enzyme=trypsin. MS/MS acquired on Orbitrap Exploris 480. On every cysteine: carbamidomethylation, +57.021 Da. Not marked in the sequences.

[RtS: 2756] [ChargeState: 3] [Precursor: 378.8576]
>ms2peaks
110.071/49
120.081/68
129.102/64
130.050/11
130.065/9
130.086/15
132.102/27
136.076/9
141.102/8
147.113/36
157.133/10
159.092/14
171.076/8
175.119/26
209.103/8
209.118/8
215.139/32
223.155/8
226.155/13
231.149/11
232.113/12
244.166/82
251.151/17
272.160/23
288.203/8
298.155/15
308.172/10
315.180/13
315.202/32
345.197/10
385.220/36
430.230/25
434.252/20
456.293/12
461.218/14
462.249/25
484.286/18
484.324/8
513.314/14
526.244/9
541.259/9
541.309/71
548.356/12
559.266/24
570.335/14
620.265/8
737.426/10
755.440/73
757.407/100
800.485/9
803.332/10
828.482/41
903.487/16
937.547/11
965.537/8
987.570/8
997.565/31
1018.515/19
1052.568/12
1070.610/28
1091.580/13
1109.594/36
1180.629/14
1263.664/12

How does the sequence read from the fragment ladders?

The 3+ precursor at m/z 378.8576 corresponds to a neutral mass of 1133.551 Da.

y series, reading in from the C-terminus, initial value water plus a proton (19.018):
y1 147.113: +128.095 = K
y2 244.166: +97.053 = P
y3 315.202: +71.036 = A
y4 430.230: +115.028 = D
y5 559.266: +129.036 = E
Going from the last y ion to the whole peptide (MH+): 575.29 = residues not identified by this step

b series (read from the N-terminus; start 1.007, a proton):
b2 315.180: +314.173 = a gap, perhaps K + W
b3 462.249: +147.069 = F

Across the two ladders, b 462.249 to the complement of y 559.266: 114.05 = N

Partial sequence: <314.173>FNEDAPK.

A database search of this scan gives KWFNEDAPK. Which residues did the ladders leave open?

- KW: calculated 314.174, observed 314.173
Peptide mass: 1133.551 Da (calculated).

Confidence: secure
Fragment assignments:
- y1, 147.11
- y2, 244.17
- y3, 315.20
- y4, 430.23
- y5, 559.27
- b2, 315.18
- b3, 462.25
- y1-H2O, 129.10
- y1-NH3, 130.09
- y2-H2O, 226.16
- y5-H2O, 541.26
- b2-NH3, 298.16
- b6-NH3, 803.33
- a3, 434.25
- imm F, 120.08
- imm W, 159.09